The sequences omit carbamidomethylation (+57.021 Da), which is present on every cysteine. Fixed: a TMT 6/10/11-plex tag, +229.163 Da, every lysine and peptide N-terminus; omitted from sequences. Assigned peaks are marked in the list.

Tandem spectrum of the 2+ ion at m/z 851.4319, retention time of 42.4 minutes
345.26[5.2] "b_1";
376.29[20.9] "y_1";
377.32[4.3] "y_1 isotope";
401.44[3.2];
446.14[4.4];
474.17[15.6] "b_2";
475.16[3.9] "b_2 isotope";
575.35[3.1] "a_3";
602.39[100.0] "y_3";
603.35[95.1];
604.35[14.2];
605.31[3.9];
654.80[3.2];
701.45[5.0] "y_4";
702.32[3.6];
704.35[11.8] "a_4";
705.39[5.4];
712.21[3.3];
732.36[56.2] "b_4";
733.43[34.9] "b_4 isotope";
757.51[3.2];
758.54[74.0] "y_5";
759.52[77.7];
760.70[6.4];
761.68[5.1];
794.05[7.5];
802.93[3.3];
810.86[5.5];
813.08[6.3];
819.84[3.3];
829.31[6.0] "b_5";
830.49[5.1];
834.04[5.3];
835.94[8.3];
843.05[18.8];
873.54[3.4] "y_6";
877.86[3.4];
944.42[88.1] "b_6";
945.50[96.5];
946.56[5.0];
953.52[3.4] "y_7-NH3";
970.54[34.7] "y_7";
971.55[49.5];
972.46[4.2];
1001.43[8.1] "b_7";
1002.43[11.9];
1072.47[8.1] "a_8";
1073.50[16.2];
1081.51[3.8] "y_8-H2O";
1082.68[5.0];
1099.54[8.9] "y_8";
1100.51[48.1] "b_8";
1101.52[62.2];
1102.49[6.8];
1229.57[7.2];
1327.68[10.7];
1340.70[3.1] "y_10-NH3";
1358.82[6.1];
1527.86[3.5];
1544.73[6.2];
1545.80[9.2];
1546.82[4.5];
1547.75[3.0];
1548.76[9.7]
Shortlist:
1. DEEEPDGVPEK, probability 0.99
PTMs: only the fixed ones
Mass error: -1.1 ppm
Bonds covered: 9 of 10
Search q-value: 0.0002
Protein: PRKC apoptosis WT1 regulator protein (PAWR, Q96IZ0)
Location: 126-136
Species: Homo sapiens
Neutral mass: 1700.849 Da
Residues whose order the peaks leave open: P9-E10

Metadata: Sample source (organism): Homo sapiens. Recorded for this sample: fraction: 2. Digested with trypsin. Fragmentation by CID; spectra measured on Orbitrap Fusion Lumos. Expect fragment mass errors of up to 0.5 m/z.